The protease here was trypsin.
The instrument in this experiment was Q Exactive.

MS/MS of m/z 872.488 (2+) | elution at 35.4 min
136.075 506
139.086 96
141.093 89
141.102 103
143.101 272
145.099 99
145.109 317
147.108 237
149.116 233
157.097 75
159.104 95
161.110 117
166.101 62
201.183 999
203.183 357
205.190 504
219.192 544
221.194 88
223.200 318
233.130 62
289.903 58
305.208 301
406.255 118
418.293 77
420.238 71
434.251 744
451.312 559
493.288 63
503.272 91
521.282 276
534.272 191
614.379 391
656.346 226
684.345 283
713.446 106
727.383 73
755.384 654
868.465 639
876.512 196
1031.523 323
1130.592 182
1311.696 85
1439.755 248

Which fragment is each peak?
  136.08 immonium Y
  305.21 tag ion
  406.26 a(1)
  434.25 b(1)
  451.31 y(1)
  493.29 a(2)
  503.27 b(2)-H2O
  521.28 b(2)
  614.38 y(2)
  656.35 a(3)
  684.35 b(3)
  713.45 y(3)
  727.38 a(4)
  755.38 b(4)
  868.47 b(5)
  876.51 y(4)
  1031.52 b(6)
  1130.59 b(7)

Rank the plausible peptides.
(+304.21)-ESYAIYVYK(+304.21) [very strong, 99%]

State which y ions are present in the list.
y1, y2, y3 and y4.

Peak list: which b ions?
b1, b2, b3, b4, b5, b6 and b7.

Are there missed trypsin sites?
No.